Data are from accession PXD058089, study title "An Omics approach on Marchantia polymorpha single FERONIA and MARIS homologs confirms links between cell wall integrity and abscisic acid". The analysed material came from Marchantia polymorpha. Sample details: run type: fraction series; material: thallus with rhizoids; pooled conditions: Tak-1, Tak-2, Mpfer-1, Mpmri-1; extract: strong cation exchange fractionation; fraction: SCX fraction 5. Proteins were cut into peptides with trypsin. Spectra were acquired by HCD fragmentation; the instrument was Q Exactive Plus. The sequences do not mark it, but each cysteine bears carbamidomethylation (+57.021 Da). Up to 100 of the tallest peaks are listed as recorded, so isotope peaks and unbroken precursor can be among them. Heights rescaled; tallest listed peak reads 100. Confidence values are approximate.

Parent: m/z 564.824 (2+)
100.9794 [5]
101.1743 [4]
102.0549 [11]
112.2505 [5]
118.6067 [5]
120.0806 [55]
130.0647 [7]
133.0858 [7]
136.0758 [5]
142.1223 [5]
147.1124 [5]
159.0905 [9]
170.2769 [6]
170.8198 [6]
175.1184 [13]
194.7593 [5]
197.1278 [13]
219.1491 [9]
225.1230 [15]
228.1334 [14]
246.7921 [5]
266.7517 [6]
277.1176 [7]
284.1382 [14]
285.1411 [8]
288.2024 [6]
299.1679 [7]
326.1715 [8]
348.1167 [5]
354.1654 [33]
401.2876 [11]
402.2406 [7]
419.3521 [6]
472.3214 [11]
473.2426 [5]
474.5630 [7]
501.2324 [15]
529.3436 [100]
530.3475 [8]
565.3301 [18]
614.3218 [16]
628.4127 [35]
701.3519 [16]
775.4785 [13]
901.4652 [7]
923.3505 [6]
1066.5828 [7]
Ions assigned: 102.0549 is immonium E, 120.0806 is immonium F, 175.1184 is y1, 197.1278 is a2, 225.1230 is b2, 228.1334 is internal VGA, 277.1176 is internal EF, 288.2024 is y2, 326.1715 is a3, 354.1654 is b3, 401.2876 is y3, 472.3214 is y4, 501.2324 is b4, 529.3436 is y5, 530.3475 is y5 iso1, 628.4127 is y6, 775.4785 is y7
Assignment: [Gln->pyro-Glu]-QLEFVGALLR, secure
Mods: cyclisation to pyroglutamate on the N-terminus | Elemental formula: C53H85N13O14 | Calculated mass: 1127.6339 Da | Matched intensity: 62% | Cleavages seen: 8 of 9 | Source protein: Pyroglutamyl-peptidase I (MARPO_0015s0188, A0A2R6XH38) | Protein positions: 220-229 | Species: Marchantia polymorpha | Precursor neutral mass: 1127.633 Da | Order taken from the database: Q1-L2